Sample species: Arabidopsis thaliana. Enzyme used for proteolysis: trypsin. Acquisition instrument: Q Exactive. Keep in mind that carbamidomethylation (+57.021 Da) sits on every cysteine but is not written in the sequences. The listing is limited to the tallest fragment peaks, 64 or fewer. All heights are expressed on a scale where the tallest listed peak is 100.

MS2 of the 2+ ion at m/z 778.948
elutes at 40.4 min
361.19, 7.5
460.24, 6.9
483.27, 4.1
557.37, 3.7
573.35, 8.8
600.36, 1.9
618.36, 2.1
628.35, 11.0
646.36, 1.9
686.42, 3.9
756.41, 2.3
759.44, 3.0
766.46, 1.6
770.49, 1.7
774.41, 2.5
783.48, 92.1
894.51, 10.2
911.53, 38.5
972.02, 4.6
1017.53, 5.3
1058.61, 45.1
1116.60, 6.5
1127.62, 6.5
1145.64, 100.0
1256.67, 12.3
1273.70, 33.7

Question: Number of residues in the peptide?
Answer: Its length is 14 residues.

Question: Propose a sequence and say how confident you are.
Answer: LGIQSFQPILVEGR (prob. 0.99)

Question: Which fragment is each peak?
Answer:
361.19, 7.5 [y3]
460.24, 6.9 [unassigned]
483.27, 4.1 [unassigned]
557.37, 3.7 [unassigned]
573.35, 8.8 [y5]
600.36, 1.9 [unassigned]
618.36, 2.1 [a6]
628.35, 11.0 [b6-H2O]
646.36, 1.9 [b6]
686.42, 3.9 [y6]
756.41, 2.3 [b7-H2O]
759.44, 3.0 [unassigned]
766.46, 1.6 [y7-NH3]
770.49, 1.7 [unassigned]
774.41, 2.5 [b7]
783.48, 92.1 [y7]
894.51, 10.2 [y8-NH3]
911.53, 38.5 [y8]
972.02, 4.6 [unassigned]
1017.53, 5.3 [unassigned]
1058.61, 45.1 [y9]
1116.60, 6.5 [unassigned]
1127.62, 6.5 [y10-H2O]
1145.64, 100.0 [y10]
1256.67, 12.3 [y11-NH3]
1273.70, 33.7 [y11]